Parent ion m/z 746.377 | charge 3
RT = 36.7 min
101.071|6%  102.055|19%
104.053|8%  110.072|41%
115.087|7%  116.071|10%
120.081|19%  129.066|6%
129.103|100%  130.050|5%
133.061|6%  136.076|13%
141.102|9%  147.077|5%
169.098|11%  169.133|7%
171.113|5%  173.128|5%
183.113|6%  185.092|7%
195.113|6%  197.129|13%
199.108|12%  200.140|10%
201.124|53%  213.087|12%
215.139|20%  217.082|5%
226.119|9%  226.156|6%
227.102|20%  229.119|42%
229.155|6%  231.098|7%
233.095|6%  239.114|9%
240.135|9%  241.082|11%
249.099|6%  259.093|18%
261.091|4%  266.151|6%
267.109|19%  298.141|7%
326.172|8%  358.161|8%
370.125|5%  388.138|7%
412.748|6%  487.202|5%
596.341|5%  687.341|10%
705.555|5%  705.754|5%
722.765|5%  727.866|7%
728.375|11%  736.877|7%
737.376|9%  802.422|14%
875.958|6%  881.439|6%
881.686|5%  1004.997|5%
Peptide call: VEEEFPDLSKHNNHMAKVL
Estimated probability: 0.60
Could also be: none of these (confidence 0.40)
Measured neutral mass: 2236.109 Da
Annotated peaks: imm E = 102.055 | imm M = 104.053 | imm H = 110.072 | imm F = 120.081 | a2 = 201.124 | b2 = 229.119 | PDL internal = 326.172 | b3 = 358.161 | EEE-H2O internal = 370.125 | EEE internal = 388.138 | b4 = 487.202 | y14++ = 802.422 | y15++ = 875.958 | y17++ = 1004.997

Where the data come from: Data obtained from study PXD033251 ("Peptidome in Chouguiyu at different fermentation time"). This sample is of Siniperca chuatsi origin. Recorded for this sample: material: fermented fish (Chouguiyu); treatment: spontaneous fermentation; time: 8 days fermentation; extract: peptide extract (0.01 M HCl, ethanol deproteinised). Was there a digestion step? No, the peptides were measured without protease treatment. Note that the data were acquired on Q Exactive HF with HCD fragmentation.